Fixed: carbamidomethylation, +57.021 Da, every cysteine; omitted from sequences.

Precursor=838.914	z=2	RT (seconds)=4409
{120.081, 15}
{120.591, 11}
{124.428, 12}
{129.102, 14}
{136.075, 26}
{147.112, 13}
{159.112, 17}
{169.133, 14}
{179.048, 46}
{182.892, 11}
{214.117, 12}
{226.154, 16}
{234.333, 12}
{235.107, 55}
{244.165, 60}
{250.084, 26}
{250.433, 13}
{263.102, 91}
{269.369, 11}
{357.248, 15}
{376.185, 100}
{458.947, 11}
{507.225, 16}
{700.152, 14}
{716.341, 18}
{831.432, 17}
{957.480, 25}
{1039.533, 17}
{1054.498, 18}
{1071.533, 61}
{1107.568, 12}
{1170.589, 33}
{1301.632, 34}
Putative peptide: DFIMVNLQDDEIPK
Confidence: 99%
Elemental formula: C74H117N17O25S | Calculated mass: 1675.8127 Da | Explained intensity: 69% | Protein: Uncharacterized protein LOC116303522 (LOC116303522, A0A6P8IRR1) | Location: 665-678 | Neutral mass: 1675.813 Da | Order not shown by the fragments: D1-F2, L7-Q8, D9-E11
Peaks accounted for: 147.112 = y1, 244.165 = y2, 357.248 = y3, 716.341 = y6, 957.480 = y8, 1071.533 = y9, 1170.589 = y10, 1301.632 = y11, 263.102 = b2, 376.185 = b3, 507.225 = b4, 129.102 = y1-H2O, 226.154 = y2-H2O, 1054.498 = y9-NH3, 235.107 = a2, 214.117 = internal VN, 120.081 = imm(F)

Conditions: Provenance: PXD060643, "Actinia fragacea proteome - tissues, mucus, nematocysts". Sampled organism(s): Actinia fragacea. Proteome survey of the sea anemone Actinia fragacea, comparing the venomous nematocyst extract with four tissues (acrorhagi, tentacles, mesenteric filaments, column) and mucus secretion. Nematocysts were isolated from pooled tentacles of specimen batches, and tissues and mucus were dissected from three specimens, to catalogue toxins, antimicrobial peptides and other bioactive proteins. Sample conditions: material: nematocysts; extract: SDT buffer protein extract, trypsin digest. Protease: trypsin. The spectra were recorded on Q Exactive HF.